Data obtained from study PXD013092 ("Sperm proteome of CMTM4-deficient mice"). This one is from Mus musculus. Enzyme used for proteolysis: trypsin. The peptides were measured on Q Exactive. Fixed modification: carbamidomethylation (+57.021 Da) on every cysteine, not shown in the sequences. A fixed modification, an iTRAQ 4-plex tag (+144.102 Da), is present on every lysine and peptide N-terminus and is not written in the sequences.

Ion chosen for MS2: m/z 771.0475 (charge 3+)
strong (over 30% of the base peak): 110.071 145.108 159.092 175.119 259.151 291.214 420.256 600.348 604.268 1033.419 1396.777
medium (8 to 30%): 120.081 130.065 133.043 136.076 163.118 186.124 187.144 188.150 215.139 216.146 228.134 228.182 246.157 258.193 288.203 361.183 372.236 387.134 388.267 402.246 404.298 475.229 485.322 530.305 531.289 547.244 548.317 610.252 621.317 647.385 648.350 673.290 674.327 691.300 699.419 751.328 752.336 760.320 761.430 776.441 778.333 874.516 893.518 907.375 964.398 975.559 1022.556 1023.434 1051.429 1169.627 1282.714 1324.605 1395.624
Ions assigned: 145.108 -> tag ion | 159.092 -> Imm-W | 187.144 -> internal TL-CO | 215.139 -> internal TL | 228.134 -> internal LN | 246.157 -> b1 | 291.214 -> y1 | 361.183 -> b2 | 402.246 -> y2-H2O | 420.256 -> y2 | 475.229 -> b3 | 530.305 -> y3-H2O | 531.289 -> y3-NH3 | 548.317 -> y3 | 604.268 -> b4 | 647.385 -> y4 | 673.290 -> b5-H2O | 691.300 -> b5 | 760.320 -> b6-H2O | 761.430 -> y5 | 778.333 -> b6 | 874.516 -> y6 | 907.375 -> b7 | 964.398 -> b8 | 975.559 -> y7 | 1023.434 -> a9 | 1033.419 -> b9-H2O | 1051.429 -> b9
Hits:
* TDNESSEGSWVTLNVQEK [0.99]
Modifications: only the fixed ones; Chemical formula: C92[13C]6H155N25[15N]2O37; Monoisotopic mass: 2310.1219 Da; Error: -0.5 ppm; Share of listed intensity explained: 54%; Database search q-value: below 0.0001; From protein: Ras GTPase-activating-like protein IQGAP2 (Iqgap2, Q3UQ44); Protein positions: 591-608; Measured neutral mass: 2310.121 Da; Order not fixed by the main ion series: W10-V11